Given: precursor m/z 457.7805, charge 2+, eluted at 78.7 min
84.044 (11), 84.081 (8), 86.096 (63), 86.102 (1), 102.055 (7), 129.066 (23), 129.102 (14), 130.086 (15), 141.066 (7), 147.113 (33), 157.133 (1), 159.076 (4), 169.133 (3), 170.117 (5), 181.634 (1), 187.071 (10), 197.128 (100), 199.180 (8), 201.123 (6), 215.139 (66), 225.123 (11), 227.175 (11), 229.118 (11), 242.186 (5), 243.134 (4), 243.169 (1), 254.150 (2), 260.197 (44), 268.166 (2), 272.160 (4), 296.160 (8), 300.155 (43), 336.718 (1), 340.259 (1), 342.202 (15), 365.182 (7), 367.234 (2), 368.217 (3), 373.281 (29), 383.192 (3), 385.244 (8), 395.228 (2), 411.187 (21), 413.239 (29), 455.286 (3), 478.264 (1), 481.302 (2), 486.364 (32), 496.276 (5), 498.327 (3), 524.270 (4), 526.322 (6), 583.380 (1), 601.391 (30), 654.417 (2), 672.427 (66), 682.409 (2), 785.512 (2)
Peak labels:
147.11,y1+ +K
260.20,y2+ +L
373.28,y3+ +L
486.36,y4+ +I
601.39,y5+ +D
672.43,y6+ +A
336.72,y6++
785.51,y7+ +I
243.13,b2+ +EI
129.10,y1-H2O+
130.09,y1-NH3+
242.19,y2-H2O+
243.17,y2-NH3+
583.38,y5-H2O+
654.42,y6-H2O+
225.12,b2-H2O+
296.16,b3-H2O+
411.19,b4-H2O+
524.27,b5-H2O+
102.06,a1+
215.14,a2+
159.08,int AD-CO
187.07,int AD
199.18,int IL-CO
201.12,int DI-CO
227.18,int IL
229.12,int DI
300.16,int IAD
340.26,int ILL
342.20,int DIL
413.24,int IADI
455.29,int DILL
84.04,imm E-H2O
84.08,imm K-NH3
86.10,imm L/I
Ranking:
1. EIADILLK	99%
Formula: C42H75N9O13
Calculated monoisotopic mass: 913.5484 Da
Error: -2.2 ppm
Intensity explained: 76%
Bond coverage: 7 of 7
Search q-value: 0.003
Neutral mass: 913.546 Da

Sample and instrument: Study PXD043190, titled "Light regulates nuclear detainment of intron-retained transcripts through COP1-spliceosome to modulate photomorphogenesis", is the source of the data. Source organism: Arabidopsis thaliana. The sample: genotype: DCS2 overexpression (YFP tag); treatment: immunoprecipitation bait DCS2 (YFP tag). The peptides result from digestion with trypsin. Fragmentation was carried out by HCD, with Orbitrap Fusion as the instrument.